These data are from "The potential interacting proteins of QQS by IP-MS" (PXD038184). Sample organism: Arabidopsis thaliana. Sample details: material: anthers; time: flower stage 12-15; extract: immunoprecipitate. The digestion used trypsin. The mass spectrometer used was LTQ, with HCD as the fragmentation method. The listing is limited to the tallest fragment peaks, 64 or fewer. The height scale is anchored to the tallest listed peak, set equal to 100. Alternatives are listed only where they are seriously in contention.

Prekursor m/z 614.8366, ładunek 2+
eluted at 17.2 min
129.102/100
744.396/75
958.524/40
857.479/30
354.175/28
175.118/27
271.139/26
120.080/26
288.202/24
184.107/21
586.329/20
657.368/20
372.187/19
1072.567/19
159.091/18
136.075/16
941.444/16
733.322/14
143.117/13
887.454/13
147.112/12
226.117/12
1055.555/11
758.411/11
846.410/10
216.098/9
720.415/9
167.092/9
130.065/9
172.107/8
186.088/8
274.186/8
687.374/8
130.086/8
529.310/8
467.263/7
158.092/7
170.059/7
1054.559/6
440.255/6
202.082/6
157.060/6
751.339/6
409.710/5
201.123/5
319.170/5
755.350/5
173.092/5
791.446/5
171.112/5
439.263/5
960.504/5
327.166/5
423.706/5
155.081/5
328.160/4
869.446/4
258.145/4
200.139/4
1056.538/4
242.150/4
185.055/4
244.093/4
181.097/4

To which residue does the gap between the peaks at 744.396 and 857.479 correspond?
Subtraction gives 113.083, which matches the residue mass of leucine or isoleucine (L/I) (113.084).

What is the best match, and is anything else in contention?
1) [Carbamidomethyl]-VNTISAGPLGSR	85%
2) other	15%

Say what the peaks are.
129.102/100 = a1
744.396/75 = y8
958.524/40 = y10
857.479/30 = y9
354.175/28 = b3-H2O
175.118/27 = y1
271.139/26 = b2
120.080/26 = n/a
288.202/24 = n/a
184.107/21 = n/a
586.329/20 = y6
657.368/20 = y7
372.187/19 = b3
1072.567/19 = y11
159.091/18 = n/a
136.075/16 = n/a
941.444/16 = n/a
733.322/14 = n/a
143.117/13 = int(LG-CO)
887.454/13 = n/a
147.112/12 = n/a
226.117/12 = int(AGP)
1055.555/11 = y11-NH3
758.411/11 = n/a
846.410/10 = n/a
216.098/9 = int(NT)
720.415/9 = n/a
167.092/9 = n/a
130.065/9 = n/a
172.107/8 = n/a
186.088/8 = n/a
274.186/8 = n/a
687.374/8 = n/a
130.086/8 = n/a
529.310/8 = y5
467.263/7 = b4-H2O
158.092/7 = y1-NH3
170.059/7 = n/a
1054.559/6 = b11
440.255/6 = n/a
202.082/6 = n/a
157.060/6 = n/a
751.339/6 = n/a
409.710/5 = n/a
201.123/5 = int(IS)
319.170/5 = y3
755.350/5 = n/a
173.092/5 = n/a
791.446/5 = n/a
171.112/5 = int(LG)
439.263/5 = n/a
960.504/5 = n/a
327.166/5 = n/a
423.706/5 = n/a
155.081/5 = int(GP)
328.160/4 = n/a
869.446/4 = n/a
258.145/4 = int(LGS)
200.139/4 = n/a
1056.538/4 = n/a
242.150/4 = n/a
185.055/4 = n/a
244.093/4 = n/a
181.097/4 = n/a

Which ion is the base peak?
m/z 129.102 corresponds to a1, i.e. the first residue (V), charge 1+, minus CO.

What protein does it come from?
Enoyl-[acyl-carrier-protein] reductase [NADH], chloroplastic (MOD1, Q9SLA8), residues 304 to 315; number of other genes with the same peptide: 1.

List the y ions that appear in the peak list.
y1, y3, y5, y6, y7, y8, y9, y10 and y11.